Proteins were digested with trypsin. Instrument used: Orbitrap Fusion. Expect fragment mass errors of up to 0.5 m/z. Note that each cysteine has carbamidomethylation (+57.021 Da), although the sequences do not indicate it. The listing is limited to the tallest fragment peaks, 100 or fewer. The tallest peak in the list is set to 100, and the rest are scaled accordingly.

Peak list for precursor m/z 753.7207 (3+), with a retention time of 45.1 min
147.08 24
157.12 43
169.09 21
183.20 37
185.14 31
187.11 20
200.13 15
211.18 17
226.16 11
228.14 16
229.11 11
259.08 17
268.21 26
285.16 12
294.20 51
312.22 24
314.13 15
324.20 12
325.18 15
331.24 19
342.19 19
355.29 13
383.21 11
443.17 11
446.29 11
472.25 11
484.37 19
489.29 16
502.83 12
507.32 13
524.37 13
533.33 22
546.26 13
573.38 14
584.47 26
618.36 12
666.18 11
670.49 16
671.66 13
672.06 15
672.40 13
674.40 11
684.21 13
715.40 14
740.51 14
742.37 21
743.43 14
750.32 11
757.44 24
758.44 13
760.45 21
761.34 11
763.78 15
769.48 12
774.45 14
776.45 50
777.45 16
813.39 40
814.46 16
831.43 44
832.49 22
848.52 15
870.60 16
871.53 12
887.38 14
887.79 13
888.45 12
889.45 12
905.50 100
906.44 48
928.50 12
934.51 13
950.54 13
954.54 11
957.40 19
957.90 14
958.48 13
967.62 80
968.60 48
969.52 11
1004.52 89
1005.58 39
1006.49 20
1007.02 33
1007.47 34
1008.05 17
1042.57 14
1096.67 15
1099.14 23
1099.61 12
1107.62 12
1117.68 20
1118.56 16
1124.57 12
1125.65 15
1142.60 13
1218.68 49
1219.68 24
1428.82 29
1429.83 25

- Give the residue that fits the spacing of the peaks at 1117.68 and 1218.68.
  Observed 101.00, residue mass 101.05, matched to threonine (T).

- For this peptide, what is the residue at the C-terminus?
  It is lysine (K).

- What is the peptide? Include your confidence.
  EETFGPVAPITIVENESDAIK (very strong)

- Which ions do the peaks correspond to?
  m/z 147.08: y1
m/z 331.24: y3
m/z 446.29: y4
m/z 533.33: y5
m/z 776.45: y7
m/z 905.50: y8
m/z 1004.52: y9
m/z 502.83: y9++
m/z 1117.68: y10
m/z 1218.68: y11
m/z 1428.82: y13
m/z 848.52: y16++
m/z 950.54: y18++
m/z 259.08: b2
m/z 507.32: b4
m/z 760.45: b7
m/z 831.43: b8
m/z 928.50: b9
m/z 1142.60: b11
m/z 342.19: b3-H2O
m/z 489.29: b4-H2O
m/z 546.26: b5-H2O
m/z 813.39: b8-H2O
m/z 1124.57: b11-H2O
m/z 742.37: b7-H2O or b14++
m/z 761.34: b7 M+1
m/z 777.45: y7 M+1
m/z 814.46: b8-H2O M+1
m/z 832.49: b8 M+1
m/z 906.44: y8 M+1
m/z 1005.58: y9 M+1
m/z 1118.56: y10 M+1
m/z 1219.68: y11 M+1
m/z 1429.83: y13 M+1

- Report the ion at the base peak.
  m/z 905.50 corresponds to y8, i.e. the last 8 residues (ENESDAIK), charge 1+.